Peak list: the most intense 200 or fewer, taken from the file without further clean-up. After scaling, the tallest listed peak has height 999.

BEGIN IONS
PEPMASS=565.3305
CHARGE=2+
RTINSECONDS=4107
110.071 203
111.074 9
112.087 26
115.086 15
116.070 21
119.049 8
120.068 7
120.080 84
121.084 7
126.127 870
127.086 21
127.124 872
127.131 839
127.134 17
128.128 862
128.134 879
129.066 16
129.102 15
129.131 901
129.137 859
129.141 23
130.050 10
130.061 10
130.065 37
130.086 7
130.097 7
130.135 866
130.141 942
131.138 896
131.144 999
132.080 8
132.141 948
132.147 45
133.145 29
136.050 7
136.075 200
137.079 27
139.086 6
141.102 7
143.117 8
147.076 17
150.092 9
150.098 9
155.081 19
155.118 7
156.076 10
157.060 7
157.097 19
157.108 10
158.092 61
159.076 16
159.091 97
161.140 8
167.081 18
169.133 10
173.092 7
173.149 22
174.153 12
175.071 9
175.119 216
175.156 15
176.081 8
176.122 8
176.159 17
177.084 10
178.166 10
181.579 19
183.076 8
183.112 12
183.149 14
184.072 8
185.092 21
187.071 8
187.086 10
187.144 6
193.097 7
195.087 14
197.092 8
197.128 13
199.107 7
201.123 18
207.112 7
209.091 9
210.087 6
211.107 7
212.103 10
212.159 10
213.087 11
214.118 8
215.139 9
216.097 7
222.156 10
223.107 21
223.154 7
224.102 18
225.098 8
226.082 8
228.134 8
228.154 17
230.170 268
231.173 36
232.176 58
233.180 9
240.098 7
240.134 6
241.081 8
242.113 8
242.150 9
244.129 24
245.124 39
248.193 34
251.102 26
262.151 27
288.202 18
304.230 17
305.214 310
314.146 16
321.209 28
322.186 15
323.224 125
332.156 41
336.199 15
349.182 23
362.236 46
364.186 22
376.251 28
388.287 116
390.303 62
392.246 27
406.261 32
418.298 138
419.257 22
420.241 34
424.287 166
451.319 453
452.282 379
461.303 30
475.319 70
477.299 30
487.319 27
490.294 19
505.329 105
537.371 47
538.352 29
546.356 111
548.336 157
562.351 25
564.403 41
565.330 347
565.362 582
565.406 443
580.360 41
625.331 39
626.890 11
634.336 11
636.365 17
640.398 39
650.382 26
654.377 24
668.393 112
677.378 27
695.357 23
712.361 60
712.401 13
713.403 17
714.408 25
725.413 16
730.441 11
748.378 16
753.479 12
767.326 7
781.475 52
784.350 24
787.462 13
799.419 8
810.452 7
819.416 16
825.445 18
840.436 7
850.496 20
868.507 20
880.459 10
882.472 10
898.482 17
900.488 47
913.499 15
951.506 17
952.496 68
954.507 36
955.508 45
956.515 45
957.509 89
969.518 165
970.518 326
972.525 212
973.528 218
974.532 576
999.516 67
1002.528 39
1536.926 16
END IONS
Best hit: (tmtpro)-LSYLSSR, near certain
PTMs: a TMTpro tag on the N-terminus | Calculated mass: 1128.6464 Da | Precursor error: +0.1 ppm | Matched intensity: 64% | Backbone bonds with an ion: 6 of 6
Fragment ions:
y1: 175.119
y2: 262.151
y3: 349.182
y5: 625.331
y6: 712.361
b1: 418.298
b2: 505.329
b3: 668.393
b4: 781.475
b5: 868.507
y1-H2O: 157.108
y1-NH3: 158.092
y2-NH3: 245.124
y3-NH3: 332.156
b2-H2O: 487.319
b3-H2O: 650.382
b5-H2O: 850.496
a1: 390.303
a3: 640.398
a4: 753.479
p^2: 565.330
imm. R-NH3: 112.087
imm. Y: 136.075
intact tag: 305.214
reporter: 126.127
reporter: 127.124
reporter: 127.131
reporter: 127.134
reporter: 128.128
reporter: 128.134
reporter: 129.131
reporter: 129.137
reporter: 129.141
reporter: 130.135
reporter: 130.141
reporter: 131.138
reporter: 131.144
reporter: 132.141
reporter: 132.147
reporter: 133.145
imm. Y M+1: 137.079
y1 M+1: 176.122

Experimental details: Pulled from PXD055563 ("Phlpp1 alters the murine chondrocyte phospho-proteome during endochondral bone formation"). Taxonomy: Mus musculus. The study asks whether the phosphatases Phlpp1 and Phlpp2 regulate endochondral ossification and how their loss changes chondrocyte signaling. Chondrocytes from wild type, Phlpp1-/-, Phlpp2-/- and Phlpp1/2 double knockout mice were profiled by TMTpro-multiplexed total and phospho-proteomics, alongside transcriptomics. Sample conditions: material: chondrocytes; extract: total protein (unenriched); fraction: 01. The digesting enzyme was trypsin. Which instrument? Orbitrap Fusion Lumos.